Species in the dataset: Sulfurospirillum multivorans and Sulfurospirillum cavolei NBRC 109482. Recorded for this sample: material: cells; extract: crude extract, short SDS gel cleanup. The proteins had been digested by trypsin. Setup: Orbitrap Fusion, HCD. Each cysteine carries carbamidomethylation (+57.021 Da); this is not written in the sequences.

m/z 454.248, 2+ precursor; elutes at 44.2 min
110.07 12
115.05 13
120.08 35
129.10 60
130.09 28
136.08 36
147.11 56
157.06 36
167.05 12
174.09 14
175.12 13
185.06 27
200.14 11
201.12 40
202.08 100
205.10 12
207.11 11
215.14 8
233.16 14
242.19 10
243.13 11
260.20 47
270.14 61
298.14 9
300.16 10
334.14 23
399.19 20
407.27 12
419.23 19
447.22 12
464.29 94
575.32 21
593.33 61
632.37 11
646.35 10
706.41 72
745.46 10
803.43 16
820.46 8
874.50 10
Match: SNLEGFLK
Estimated probability: 0.99
Modifications: none
Calculated monoisotopic mass: 906.4811 Da
Cleavages seen: 7 of 7
Organism: Sulfurospirillum multivorans
Stretches of unproven order: none
Annotated peaks:
120.08: imm F
129.10: y(1)-H2O
130.09: y(1)-NH3
147.11: y(1)
174.09: a(2)
185.06: b(2)-NH3
202.08: b(2)
205.10: internal GF
215.14: internal LE-CO
242.19: y(2)-H2O
243.13: internal LE
260.20: y(2)
298.14: b(3)-NH3
300.16: internal LEG
334.14: internal EGF
407.27: y(3)
447.22: internal LEGF
464.29: y(4)
575.32: y(5)-H2O
593.33: y(5)
706.41: y(6)
803.43: y(7)-NH3
820.46: y(7)